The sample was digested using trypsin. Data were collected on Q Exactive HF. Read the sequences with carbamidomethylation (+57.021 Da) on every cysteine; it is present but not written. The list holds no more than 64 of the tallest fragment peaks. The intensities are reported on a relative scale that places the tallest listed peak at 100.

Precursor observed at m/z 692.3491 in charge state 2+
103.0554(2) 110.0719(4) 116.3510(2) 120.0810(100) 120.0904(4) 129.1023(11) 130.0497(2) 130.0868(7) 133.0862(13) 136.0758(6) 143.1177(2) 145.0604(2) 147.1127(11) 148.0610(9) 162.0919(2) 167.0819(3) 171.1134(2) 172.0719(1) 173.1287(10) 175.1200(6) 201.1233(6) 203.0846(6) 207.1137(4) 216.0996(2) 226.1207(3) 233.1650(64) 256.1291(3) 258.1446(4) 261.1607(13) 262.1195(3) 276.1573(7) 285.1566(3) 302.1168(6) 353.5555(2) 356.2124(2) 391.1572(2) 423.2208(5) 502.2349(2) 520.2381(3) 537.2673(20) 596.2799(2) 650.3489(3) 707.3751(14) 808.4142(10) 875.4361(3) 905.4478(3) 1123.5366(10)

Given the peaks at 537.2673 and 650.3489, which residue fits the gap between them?
Gap 113.0816: leucine or isoleucine (L/I), residue mass 113.0841.

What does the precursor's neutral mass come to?
Neutral mass: 1382.684 Da; formula: (m/z − 1.00728) × 2.

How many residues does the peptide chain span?
13 residues.

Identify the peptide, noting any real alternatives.
LFSGGNTGINFEK - secure

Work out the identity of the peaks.
immonium F at 120.08; a2 at 233.17; y4 at 537.27; y6 at 707.38; b2 at 261.16; y1 at 147.11; y1-H2O at 129.10; y11 at 1123.54; y7 at 808.41; y1-NH3 at 130.09; y2 at 276.16; y3 at 423.22; y2-H2O at 258.14; int NF at 262.12; y5 at 650.35; int GIN at 285.16; y8-NH3 at 905.45; y4-NH3 at 520.24; int GI at 171.11; int SG at 145.06; int NT at 216.10; int GI-CO at 143.12; int GN at 172.07

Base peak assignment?
At m/z 120.0810 the ion is immonium F, which denotes the immonium ion of phenylalanine.

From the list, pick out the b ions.
b2.

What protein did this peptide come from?
Putative ATP-dependent RNA helicase Pl10 (D1Pas1, P16381), residues 149 to 161; number of other genes with the same peptide: 2.